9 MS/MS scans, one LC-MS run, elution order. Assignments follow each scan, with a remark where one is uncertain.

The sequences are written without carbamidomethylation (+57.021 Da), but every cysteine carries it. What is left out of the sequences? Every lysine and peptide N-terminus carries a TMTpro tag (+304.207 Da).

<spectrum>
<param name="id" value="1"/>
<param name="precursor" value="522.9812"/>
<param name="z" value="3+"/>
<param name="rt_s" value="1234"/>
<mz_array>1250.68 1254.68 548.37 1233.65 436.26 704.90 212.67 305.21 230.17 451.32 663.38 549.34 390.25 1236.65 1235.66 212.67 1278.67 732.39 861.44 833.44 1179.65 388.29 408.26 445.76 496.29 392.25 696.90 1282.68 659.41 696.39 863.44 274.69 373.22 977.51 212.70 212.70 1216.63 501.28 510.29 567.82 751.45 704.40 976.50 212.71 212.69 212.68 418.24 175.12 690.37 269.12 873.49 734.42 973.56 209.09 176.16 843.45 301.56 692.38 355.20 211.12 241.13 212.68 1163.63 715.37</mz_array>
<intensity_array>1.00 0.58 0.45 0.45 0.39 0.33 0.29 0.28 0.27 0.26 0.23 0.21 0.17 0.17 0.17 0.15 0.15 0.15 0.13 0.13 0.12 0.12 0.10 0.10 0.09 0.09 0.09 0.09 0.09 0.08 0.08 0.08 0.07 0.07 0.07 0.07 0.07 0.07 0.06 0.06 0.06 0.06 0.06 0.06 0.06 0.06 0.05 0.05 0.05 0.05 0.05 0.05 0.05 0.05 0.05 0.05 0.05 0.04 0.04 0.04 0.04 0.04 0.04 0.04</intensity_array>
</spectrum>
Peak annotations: y2 548.37, b1 436.26, cleaved tag 305.21, y1 451.32, b3 663.38, b2 549.34, a1 408.26, b5(2+) 445.76, y3-H2O 659.41, y2(2+) 274.69, b6-H2O(2+) 501.28, b6(2+) 510.29, b5-NH3 873.49, b4 734.42
Peptide call: MLNAREPK
Chance of being right: 95%
Could also be: n/a
Error: +0.6 ppm
Protein's organism: Rattus norvegicus

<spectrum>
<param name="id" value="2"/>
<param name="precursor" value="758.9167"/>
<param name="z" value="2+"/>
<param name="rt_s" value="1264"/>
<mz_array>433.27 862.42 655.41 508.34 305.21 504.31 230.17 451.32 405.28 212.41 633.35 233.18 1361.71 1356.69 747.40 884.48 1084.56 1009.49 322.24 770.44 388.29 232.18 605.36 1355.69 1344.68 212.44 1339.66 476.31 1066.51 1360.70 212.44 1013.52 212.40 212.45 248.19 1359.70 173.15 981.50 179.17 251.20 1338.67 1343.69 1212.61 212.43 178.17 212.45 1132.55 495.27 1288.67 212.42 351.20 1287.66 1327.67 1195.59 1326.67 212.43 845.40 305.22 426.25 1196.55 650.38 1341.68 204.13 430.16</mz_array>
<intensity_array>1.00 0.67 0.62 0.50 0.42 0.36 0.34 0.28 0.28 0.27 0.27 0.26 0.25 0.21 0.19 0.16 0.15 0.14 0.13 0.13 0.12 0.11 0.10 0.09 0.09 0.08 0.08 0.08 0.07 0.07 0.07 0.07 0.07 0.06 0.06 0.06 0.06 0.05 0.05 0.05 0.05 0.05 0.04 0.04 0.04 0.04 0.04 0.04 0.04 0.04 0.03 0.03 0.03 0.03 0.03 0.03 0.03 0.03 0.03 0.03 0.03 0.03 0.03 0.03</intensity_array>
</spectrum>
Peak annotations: b1 433.27, y2 508.34, cleaved tag 305.21, b2 504.31, y1 451.32, a1 405.28, y7 1084.56, b6 1009.49, b3 605.36, a2 476.31, b7 1066.51, y6 1013.52, a6 981.50
Peptide call: QATEQM(+15.99)GK
Chance of being right: 40%
Could also be: n/a

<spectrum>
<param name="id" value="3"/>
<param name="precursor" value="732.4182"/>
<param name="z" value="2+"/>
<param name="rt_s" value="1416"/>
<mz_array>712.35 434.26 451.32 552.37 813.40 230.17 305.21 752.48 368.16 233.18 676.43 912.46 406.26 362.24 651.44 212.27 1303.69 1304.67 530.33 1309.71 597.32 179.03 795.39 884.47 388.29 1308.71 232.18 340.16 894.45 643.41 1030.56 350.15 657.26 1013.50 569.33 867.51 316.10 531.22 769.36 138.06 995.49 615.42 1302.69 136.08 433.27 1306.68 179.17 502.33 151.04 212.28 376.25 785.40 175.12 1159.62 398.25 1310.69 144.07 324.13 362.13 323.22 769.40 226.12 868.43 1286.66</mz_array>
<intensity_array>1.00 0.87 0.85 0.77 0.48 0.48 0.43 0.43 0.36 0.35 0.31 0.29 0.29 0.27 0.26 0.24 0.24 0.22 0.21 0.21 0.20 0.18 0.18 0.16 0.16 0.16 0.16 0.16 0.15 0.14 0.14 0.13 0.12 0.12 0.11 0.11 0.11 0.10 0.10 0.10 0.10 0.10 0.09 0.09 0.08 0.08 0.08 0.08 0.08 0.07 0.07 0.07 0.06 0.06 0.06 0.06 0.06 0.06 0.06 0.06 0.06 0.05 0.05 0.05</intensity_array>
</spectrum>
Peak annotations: b3 712.35, b1 434.26, y1 451.32, b4 813.40, cleaved tag 305.21, y4 752.48, a1 406.26, y3 651.44, b2 597.32, b4-H2O 795.39, b6 1013.50, a2 569.33, y5 867.51, imm(Y) 136.08, a4 785.40
Peptide call: EYDTISK
Chance of being right: 75%
Could also be: n/a

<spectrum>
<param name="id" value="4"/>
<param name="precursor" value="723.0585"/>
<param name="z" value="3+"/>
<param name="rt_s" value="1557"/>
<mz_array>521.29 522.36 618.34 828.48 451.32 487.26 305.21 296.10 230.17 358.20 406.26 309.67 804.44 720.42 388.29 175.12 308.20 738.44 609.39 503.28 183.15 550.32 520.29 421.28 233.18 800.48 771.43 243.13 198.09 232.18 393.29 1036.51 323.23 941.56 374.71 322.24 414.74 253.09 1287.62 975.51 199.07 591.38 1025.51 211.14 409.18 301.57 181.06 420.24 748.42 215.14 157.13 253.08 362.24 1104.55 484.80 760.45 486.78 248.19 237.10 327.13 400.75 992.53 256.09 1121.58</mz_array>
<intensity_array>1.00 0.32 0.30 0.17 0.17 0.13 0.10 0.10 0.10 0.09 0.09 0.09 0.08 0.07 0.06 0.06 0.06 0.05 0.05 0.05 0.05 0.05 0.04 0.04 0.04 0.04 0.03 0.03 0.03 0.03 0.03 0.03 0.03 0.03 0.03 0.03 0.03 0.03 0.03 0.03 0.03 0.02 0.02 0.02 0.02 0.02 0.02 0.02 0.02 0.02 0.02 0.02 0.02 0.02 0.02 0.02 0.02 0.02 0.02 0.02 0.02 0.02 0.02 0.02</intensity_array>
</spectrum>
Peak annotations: y5 618.34, y7 828.48, cleaved tag 305.21, y6(2+) 358.20, y5(2+) 309.67, y1 175.12, y10(2+) 550.32, y8 941.56, y7(2+) 414.74
Peptide call: AAACRSM(+15.99)ASLLPGLLCR
Chance of being right: 25%
Could also be: n/a

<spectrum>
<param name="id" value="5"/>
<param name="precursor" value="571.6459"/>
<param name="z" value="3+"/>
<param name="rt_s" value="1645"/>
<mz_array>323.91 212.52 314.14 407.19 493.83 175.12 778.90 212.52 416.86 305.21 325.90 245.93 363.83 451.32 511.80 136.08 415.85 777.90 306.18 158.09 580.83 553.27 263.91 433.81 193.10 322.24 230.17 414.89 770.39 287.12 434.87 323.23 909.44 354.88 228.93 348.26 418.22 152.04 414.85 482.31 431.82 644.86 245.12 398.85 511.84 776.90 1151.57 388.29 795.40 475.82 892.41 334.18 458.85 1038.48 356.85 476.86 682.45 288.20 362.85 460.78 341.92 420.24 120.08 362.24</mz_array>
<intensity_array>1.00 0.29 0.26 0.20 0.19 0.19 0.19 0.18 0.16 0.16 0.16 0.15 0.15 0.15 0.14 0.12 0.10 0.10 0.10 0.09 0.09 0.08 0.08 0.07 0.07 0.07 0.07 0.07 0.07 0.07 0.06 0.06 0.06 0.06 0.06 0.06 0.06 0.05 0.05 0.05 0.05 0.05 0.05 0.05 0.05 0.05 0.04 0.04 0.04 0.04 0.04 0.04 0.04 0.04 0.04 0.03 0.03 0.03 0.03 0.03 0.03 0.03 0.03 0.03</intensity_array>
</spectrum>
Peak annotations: y1 175.12, cleaved tag 305.21, imm(Y) 136.08, y1-NH3 158.09, b7(2+) 580.83, y4 553.27, y7 909.44, b8(2+) 644.86, y2-NH3 245.12, y9 1151.57, y6 795.40, y7-NH3 892.41, y8 1038.48
Peptide call: TRLENLEQYSR
Chance of being right: 90%
Could also be: n/a
Error: -1.1 ppm
Protein's organism: Rattus norvegicus

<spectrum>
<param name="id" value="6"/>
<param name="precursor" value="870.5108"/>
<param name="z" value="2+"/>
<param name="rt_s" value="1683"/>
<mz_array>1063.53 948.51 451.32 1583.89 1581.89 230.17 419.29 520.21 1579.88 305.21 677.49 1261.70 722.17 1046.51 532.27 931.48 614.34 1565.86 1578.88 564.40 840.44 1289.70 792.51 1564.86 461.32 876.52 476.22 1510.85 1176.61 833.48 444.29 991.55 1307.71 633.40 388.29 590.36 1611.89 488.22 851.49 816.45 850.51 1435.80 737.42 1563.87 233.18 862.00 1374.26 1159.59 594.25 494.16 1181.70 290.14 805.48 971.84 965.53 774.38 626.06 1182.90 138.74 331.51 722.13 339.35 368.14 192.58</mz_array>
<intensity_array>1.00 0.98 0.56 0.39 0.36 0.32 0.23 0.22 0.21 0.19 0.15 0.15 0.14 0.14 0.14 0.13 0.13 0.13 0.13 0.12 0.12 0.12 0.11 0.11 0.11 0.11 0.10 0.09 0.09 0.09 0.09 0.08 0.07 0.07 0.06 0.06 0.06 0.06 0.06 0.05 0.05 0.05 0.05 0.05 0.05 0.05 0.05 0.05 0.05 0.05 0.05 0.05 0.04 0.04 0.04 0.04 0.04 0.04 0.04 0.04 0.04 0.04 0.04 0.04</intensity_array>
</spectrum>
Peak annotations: b7 1063.53, b6 948.51, y1 451.32, cleaved tag 305.21, y3 677.49, y9-H2O 1261.70, b7-NH3 1046.51, b7(2+) 532.27, b6-NH3 931.48, y2 564.40, b9 1289.70, y4 792.51, b1 461.32, b8 1176.61, b5 833.48, a3 633.40, b2 590.36, b5-NH3 816.45, p-NH3(2+) 862.00, b8-NH3 1159.59, a5 805.48
Peptide call: REATADDLIK
Chance of being right: 99%
Could also be: n/a
Error: -0.2 ppm
Protein's organism: Rattus norvegicus

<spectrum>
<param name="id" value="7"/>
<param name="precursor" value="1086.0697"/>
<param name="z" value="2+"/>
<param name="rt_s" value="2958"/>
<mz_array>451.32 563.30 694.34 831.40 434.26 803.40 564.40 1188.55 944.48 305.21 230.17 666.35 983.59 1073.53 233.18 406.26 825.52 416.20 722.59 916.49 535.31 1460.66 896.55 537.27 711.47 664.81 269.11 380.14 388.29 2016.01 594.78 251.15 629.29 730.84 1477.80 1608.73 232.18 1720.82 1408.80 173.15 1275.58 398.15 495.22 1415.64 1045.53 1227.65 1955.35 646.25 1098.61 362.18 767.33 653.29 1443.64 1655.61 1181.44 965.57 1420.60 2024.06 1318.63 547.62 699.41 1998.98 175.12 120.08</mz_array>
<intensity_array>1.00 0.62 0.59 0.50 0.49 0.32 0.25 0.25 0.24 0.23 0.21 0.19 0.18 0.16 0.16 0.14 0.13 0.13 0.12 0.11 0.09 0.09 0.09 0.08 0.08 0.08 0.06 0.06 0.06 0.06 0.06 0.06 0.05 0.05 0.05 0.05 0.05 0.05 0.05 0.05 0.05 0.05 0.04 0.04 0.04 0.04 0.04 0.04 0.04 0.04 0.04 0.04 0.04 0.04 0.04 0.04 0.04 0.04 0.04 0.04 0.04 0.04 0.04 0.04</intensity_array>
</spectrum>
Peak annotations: y1 451.32, b2 563.30, b3 694.34, b4 831.40, b1 434.26, a4 803.40, y2 564.40, b7 1188.55, b5 944.48, cleaved tag 305.21, a3 666.35, y6 983.59, b6 1073.53, a1 406.26, y4 825.52, a5 916.49, a2 535.31, b10 1460.66, y5 896.55, b6(2+) 537.27, y3 711.47, b9-H2O(2+) 664.81, internal-MH 269.11, internal-EMH-H2O 380.14, b7(2+) 594.78, internal-HL 251.15, b8-H2O(2+) 629.29, b10(2+) 730.84, y10 1477.80, b12 1720.82, b8 1275.58, internal-EMH 398.15, internal-HLED 495.22, a6 1045.53, y8 1227.65, y7 1098.61, b10-NH3 1443.64, y6-H2O 965.57, imm(F) 120.08
Peptide call: EEMHLEDSANFIK
Chance of being right: 99%
Could also be: n/a
Error: +1.1 ppm

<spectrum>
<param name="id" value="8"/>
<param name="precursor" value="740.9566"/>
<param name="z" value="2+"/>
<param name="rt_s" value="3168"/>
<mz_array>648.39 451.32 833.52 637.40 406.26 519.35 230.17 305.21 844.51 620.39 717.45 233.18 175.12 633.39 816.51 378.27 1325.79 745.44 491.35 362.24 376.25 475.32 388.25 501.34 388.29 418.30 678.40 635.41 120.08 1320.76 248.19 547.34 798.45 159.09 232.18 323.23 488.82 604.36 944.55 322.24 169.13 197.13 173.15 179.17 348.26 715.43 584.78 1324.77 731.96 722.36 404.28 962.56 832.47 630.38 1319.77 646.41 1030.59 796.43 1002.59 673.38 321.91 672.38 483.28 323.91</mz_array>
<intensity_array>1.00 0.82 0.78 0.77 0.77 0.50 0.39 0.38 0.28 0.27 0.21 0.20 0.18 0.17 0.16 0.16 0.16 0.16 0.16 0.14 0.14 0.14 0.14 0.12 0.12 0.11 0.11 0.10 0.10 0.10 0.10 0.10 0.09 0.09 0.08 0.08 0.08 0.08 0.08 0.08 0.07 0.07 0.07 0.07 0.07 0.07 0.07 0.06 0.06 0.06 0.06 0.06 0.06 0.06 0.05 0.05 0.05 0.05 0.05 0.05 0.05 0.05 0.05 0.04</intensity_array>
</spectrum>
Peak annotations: b3 648.39, y1 451.32, y4 833.52, y2 637.40, b1 406.26, b2 519.35, cleaved tag 305.21, b5 844.51, a3 620.39, a4 717.45, a5 816.51, a1 378.27, b4 745.44, a2 491.35, b2-H2O 501.34, imm(W) 159.09, y5-H2O 944.55, internal-PV-CO 169.13, internal-PV 197.13, y5 962.56, b3-H2O 630.38, b6 1030.59, a6 1002.59
Peptide call: TLEPVWK
Chance of being right: 85%
Could also be: n/a
Error: +2.7 ppm
Protein's organism: Rattus norvegicus

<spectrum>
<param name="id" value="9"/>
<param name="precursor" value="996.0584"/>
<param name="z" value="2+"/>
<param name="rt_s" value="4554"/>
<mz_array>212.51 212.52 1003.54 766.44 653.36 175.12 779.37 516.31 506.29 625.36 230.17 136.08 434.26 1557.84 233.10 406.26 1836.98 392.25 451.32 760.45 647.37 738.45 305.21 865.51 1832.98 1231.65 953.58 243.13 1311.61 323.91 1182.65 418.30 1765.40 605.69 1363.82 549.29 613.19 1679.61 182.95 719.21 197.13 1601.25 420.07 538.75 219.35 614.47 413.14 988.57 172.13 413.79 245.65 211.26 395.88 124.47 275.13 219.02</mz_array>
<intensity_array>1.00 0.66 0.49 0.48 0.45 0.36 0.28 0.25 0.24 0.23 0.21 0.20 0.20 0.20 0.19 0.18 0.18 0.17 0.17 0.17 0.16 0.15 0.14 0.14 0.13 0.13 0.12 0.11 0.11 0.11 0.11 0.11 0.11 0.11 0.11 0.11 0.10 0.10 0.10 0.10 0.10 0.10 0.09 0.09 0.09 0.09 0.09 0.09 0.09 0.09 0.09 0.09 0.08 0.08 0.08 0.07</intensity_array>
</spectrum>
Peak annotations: y9 1003.54, y1 175.12, y4 516.31, b1 434.26, y15 1557.84, a1 406.26, b5 760.45, b4 647.37, cleaved tag 305.21, y11 1231.65, b7 988.57
Peptide call: EGVGLLDSGTLEVLER
Chance of being right: 65%
Could also be: n/a

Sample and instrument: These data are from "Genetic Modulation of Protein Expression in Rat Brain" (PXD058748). Sample origin: Rattus norvegicus. Recorded for this sample: material: whole brain. Protein cleavage by trypsin. Data were collected with HCD fragmentation on Orbitrap Fusion.